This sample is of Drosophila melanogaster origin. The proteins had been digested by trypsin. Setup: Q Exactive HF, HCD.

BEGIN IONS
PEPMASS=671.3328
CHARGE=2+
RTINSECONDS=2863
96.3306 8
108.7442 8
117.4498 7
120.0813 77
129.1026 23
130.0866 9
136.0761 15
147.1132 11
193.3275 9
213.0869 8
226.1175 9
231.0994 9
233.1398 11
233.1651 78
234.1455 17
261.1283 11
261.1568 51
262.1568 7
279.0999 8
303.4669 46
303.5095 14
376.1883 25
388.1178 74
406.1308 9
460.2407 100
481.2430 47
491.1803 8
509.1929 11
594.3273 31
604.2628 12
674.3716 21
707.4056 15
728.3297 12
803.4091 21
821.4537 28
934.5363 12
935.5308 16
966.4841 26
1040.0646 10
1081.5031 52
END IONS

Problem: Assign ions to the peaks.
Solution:
120.0813: Imm-F
129.1026: y(1)-H2O
130.0866: y(1)-NH3
136.0761: Imm-Y
147.1132: y(1)
213.0869: int(ET-H2O)
231.0994: int(ET)
233.1651: a(2)
234.1455: y(2)
261.1568: b(2)
279.0999: int(DY)
376.1883: b(3)
460.2407: y(4)
674.3716: y(6)
803.4091: y(7)
966.4841: y(8)
1081.5031: y(9)

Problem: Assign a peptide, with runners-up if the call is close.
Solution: FLDYETLPESK, probability 99%

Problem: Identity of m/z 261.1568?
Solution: m/z 261.1568 corresponds to b(2), i.e. the first 2 residues (FL), charge 1+.

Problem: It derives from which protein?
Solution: Probable serine hydrolase (kraken, O18391), residues 185 to 195.

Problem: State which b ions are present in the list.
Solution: b2 and b3.

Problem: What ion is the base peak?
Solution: The identity of the m/z 460.2407 peak is y(4): the last 4 residues (PESK), charge 1+.